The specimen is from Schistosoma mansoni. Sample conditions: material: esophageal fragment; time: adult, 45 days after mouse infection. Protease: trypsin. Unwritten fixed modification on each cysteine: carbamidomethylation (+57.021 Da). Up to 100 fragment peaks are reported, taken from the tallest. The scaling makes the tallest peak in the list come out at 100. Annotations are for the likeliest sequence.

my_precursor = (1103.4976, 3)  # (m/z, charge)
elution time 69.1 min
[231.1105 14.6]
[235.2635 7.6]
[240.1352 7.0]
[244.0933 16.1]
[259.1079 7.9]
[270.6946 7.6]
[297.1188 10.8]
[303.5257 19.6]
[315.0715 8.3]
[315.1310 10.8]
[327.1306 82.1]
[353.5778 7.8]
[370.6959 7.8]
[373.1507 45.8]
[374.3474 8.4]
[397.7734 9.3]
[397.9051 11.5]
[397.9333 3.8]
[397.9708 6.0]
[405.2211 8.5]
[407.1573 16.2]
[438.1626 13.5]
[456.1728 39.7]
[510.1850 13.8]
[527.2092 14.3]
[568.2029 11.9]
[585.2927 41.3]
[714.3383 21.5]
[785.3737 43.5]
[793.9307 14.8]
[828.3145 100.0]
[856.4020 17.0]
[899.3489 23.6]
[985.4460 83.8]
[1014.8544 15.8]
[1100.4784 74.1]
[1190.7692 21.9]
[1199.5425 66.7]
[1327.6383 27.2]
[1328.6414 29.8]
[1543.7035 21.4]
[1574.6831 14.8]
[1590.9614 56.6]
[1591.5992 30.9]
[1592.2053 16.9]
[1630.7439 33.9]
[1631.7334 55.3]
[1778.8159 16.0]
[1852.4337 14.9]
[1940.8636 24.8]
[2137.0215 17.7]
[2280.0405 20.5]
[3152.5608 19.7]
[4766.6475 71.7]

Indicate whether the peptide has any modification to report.
Yes, this peptide carries cyclisation to pyroglutamate on the N-terminus.

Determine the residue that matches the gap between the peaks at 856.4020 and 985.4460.
Between the peaks lies a gap of 129.0440, matching glutamate (E), for which the residue mass is 129.0426.

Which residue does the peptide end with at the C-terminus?
That is arginine (R).

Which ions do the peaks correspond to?
y4 at 585.2927 | y5 at 714.3383 | y6 at 785.3737 | y7 at 856.4020 | y8 at 985.4460 | y9 at 1100.4784 | y10 at 1199.5425 | y11 at 1327.6383 | y13 at 1543.7035 | y14 at 1630.7439 | y16 at 1940.8636 | b2 at 259.1079 | b3 at 373.1507 | b7 at 828.3145 | b8 at 899.3489 | y19-17 at 2280.0405 | b5-17 at 568.2029 | a2 at 231.1105 | int NE at 244.0933 | int NEA-18 at 297.1188 | int NEA at 315.1310 | int NPD at 327.1306 | int NEY at 407.1573 | int PDNE at 456.1728 | int EYFS at 527.2092 | y11 iso1 at 1328.6414 | y14 iso1 at 1631.7334

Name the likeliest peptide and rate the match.
[Gln->pyro-Glu]-QFNPDNEALINEYFSSEKVDEAAEHCLR (confident)